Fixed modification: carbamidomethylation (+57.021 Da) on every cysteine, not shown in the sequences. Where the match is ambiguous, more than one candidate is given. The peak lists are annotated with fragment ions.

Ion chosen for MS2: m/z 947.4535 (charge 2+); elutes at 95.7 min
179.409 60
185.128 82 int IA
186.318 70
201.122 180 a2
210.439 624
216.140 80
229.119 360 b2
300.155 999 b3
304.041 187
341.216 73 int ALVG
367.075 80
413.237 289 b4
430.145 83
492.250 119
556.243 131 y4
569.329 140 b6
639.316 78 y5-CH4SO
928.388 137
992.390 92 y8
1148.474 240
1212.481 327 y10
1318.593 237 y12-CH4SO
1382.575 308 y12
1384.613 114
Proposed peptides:
- DIALVGIGYSDSFFM(+15.99)DK (confidence 0.99)
Calculated mass: 1892.8866 Da | Share of listed intensity explained: 65% | Backbone bonds with an ion: 8 of 16 | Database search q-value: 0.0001 | Protein: Uncharacterized protein (TGME49_263850, A0A125YKA1) | Observed mass: 1892.892 Da | Order not shown by the fragments: D1-I2, G8-Y9, S10-F13, F14-K17

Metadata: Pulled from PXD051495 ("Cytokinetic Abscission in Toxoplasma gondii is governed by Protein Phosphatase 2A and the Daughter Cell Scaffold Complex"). The sample was taken from Toxoplasma gondii. The proteins underwent trypsin digestion. The experiment used Q Exactive HF as its mass spectrometer.